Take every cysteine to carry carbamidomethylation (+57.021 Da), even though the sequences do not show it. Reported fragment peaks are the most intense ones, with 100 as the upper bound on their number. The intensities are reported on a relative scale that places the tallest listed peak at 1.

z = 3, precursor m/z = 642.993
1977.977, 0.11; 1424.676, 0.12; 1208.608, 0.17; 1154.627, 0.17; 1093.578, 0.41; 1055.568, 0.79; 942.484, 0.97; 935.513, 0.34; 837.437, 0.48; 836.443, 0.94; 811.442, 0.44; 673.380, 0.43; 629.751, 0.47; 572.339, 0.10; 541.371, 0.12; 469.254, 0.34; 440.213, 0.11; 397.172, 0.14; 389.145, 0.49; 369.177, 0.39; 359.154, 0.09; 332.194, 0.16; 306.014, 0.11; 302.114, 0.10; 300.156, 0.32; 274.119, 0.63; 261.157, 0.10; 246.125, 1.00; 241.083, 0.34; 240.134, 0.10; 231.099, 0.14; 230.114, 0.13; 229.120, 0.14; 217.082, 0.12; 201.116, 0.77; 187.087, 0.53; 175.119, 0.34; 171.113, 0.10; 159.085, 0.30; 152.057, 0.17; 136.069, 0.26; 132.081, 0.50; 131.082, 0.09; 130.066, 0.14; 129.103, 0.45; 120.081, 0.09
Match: EEGVSAAEVIMTQLHAGGK
Match confidence: highly likely
Modifications: none
Calculated mass: 1925.9517 Da
Matched intensity: 32%
Bond coverage: 7 of 18
From protein: DNA gyrase subunit B (gyrB, Q57FP6)
Location: 92-110
Neutral mass: 1925.957 Da
Explained peaks: 942.48 y9, 1055.57 y10, 129.10 y1-H2O, 811.44 y8, 241.08 b2-H2O, 469.25 y5, 300.16 int AEV, 1154.63 y11, 332.19 y4, 397.17 b4-H2O, 231.10 a2, 230.11 int SAA, 261.16 y3, 359.15 int SAAE, 131.08 y3^2+
Probable co-eluting peptide: SWDISEDGTVYTFHLR, charge 3, m/z 642.64; its peaks: 175.12 y1, 274.12 b2, 389.15 b3, 673.38 y5, 836.44 y6, 935.51 y7, 1093.58 y9, 1208.61 y10, 1424.68 y12

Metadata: organism=Brucella abortus. Conditions of this sample: strain: 104-M; material: cells. Cleavage enzyme: trypsin. Instrument of acquisition: Q Exactive.